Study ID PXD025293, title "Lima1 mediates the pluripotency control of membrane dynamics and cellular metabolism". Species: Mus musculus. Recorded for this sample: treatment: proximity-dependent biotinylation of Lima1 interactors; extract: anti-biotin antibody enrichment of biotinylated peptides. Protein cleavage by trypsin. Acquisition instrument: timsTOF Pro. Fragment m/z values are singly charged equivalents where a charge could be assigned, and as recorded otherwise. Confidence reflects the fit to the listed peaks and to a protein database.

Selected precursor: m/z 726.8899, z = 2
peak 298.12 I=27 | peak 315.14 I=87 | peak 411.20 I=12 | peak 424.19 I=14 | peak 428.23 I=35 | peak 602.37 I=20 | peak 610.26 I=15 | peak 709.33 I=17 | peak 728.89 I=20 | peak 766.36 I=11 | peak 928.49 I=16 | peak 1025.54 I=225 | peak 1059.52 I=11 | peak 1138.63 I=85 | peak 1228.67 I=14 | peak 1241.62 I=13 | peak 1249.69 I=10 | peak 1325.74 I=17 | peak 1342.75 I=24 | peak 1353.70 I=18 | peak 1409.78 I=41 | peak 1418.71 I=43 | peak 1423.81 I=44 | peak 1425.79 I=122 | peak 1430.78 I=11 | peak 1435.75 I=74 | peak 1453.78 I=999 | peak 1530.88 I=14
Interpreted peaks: {"y5": 602.37, "y7 +YY": 928.49, "y8 +P": 1025.54, "y9 +L": 1138.63, "b2 +WQ": 315.14, "b3 +L": 428.23, "b2-NH3": 298.12, "b3-NH3": 411.20, "PYYW internal": 610.26, "PYYWV internal": 709.33}
Hits:
- WQLPYYWVGIK (90%)
PTMs: none | Molecular formula: C75H101N15O15 | Theoretical neutral mass: 1451.7602 Da | Precursor mass error: +3.5 ppm | Intensity explained: 26% | Bonds covered: 4 of 10 | From protein: Glycerol-3-phosphate dehydrogenase, mitochondrial (Gpd2, Q64521) | Location: 168-178 | Taxon: Mus musculus | Precursor neutral mass: 1451.765 Da | Cleavage: one end was not made by the enzyme | Order taken from the database: W1-Q2, W7-K11